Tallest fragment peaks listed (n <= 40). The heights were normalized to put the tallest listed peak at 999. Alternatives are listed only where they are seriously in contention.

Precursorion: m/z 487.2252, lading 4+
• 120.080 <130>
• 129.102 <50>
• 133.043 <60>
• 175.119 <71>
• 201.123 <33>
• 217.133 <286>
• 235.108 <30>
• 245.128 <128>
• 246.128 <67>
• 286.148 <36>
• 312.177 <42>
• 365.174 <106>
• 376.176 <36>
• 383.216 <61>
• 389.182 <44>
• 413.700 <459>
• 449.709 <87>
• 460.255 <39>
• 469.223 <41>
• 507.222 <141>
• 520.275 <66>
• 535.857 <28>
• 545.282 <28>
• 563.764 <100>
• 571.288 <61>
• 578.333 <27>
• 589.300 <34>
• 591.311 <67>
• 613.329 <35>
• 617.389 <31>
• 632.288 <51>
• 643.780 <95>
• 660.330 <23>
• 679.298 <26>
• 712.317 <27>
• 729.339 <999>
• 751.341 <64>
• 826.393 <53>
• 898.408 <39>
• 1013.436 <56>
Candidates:
1. PFSGVTAC(cam)LDFC(cam)AHAHR (firm)
Error: -0.3 ppm
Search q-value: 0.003
Protein's organism: Homo sapiens
Neutral mass: 1944.872 Da
Order taken from the database: P1-F2, S3-G4, V5-T6
Fragment ions: 120.080 = imm F; 133.043 = imm C(cam); 175.119 = y1; 201.123 = internal VT; 217.133 = a2; 235.108 = internal FS; 245.128 = b2; 312.177 = y2; 376.176 = y6(2+); 383.216 = y3; 389.182 = b4; 449.709 = y7(2+); 507.222 = y8(2+); 520.275 = y4; 563.764 = y9(2+); 571.288 = b6-H2O; 589.300 = b6; 591.311 = y5; 643.780 = y10(2+); 660.330 = b7; 679.298 = y11(2+); 751.341 = y6; 898.408 = y7; 1013.436 = y8

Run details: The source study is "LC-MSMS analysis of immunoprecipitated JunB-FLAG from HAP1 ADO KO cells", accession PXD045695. Source species: Homo sapiens. The study asks whether N-terminal cysteine proteins are acetylated by NatA or oxidised by the oxygen-sensing enzyme ADO. Here, FLAG-tagged JunB was immunoprecipitated from ADO knockout HAP1 cells treated with control siRNA or siRNA against NAA10 or NAA20, with two biological replicates each. The JunB N-terminal acetylation status was then determined by LC-MS/MS. Enzymatic digestion was performed using trypsin. The measurements used Orbitrap Eclipse as the mass spectrometer and HCD for fragmentation.